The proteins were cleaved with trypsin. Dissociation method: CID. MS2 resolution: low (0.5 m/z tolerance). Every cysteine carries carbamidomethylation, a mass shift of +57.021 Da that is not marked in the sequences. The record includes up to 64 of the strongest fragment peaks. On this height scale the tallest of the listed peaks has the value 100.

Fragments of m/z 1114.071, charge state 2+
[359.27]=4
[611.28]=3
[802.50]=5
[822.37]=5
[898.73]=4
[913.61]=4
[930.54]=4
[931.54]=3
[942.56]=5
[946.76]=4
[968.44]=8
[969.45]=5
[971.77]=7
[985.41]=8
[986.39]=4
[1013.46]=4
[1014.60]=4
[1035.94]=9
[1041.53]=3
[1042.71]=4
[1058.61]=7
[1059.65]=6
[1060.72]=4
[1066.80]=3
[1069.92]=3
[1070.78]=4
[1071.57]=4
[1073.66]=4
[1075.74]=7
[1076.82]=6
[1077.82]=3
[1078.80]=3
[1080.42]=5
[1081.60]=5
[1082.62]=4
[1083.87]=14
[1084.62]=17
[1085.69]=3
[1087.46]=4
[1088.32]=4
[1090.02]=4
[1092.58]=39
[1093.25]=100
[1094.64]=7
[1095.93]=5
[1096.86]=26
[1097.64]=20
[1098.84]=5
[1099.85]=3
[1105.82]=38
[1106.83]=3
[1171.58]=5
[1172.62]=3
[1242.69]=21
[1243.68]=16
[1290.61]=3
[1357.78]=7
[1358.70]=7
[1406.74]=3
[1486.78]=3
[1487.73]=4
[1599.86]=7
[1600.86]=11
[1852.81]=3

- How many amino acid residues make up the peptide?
  19 amino acid residues.

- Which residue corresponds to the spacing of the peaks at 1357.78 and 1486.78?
  The difference is 129.00, which corresponds to glutamate (E), residue mass 129.04.

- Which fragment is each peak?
  y3 = 359.27; b5-NH3 = 611.28; y7 = 802.50; y8 = 930.54; b8-NH3 = 968.44; b8-NH3 M+1 = 969.45; y17++ = 971.77; b8 = 985.41; b8 M+1 = 986.39; y18++ = 1035.94; y9-NH3 = 1041.53; y9 = 1058.61; y9 M+1 = 1059.65; y10 = 1171.58; y10 M+1 = 1172.62; y11 = 1242.69; y11 M+1 = 1243.68; y12 = 1357.78; y12 M+1 = 1358.70; y13 = 1486.78; y14 = 1599.86

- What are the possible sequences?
  - (carb)-NKLNDLEDALQQAKEDLAR - 0.85

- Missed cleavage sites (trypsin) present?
  Missed cleavage count: 2; located after K2 and K14.